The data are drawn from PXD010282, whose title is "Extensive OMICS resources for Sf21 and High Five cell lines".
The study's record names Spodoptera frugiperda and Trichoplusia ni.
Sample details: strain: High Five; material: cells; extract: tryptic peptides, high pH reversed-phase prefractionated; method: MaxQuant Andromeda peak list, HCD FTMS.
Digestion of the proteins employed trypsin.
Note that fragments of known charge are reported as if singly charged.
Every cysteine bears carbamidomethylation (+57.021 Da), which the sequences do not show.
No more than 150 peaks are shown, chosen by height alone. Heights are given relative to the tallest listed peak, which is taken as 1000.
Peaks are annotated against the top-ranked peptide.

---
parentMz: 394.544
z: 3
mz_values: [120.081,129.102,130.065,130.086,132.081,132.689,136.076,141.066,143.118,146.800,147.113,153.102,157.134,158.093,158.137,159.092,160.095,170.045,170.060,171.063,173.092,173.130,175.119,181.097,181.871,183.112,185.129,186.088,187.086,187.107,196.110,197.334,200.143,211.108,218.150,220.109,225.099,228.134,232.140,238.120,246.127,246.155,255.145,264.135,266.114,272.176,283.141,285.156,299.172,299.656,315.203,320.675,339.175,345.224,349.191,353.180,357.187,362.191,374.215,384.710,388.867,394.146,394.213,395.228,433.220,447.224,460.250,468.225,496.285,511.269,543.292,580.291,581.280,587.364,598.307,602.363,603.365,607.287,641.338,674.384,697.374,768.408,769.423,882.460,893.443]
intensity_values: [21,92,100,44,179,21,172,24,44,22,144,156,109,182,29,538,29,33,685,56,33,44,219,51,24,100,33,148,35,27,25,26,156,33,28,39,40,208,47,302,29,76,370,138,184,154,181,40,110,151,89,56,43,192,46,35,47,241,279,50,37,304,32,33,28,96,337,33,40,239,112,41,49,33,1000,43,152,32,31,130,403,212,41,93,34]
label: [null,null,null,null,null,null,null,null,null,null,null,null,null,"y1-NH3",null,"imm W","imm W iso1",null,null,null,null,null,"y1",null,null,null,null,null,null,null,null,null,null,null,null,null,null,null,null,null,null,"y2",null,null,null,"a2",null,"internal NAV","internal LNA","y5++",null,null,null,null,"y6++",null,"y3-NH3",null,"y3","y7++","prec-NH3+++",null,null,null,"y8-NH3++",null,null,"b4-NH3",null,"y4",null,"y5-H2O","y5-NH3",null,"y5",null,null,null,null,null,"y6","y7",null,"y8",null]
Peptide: WLNAVSHQAR [very high]
Modified residues: none
Explained intensity: 39%
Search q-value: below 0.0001
Precursor neutral mass: 1180.610 Da
Residues whose order the peaks leave open: W1-L2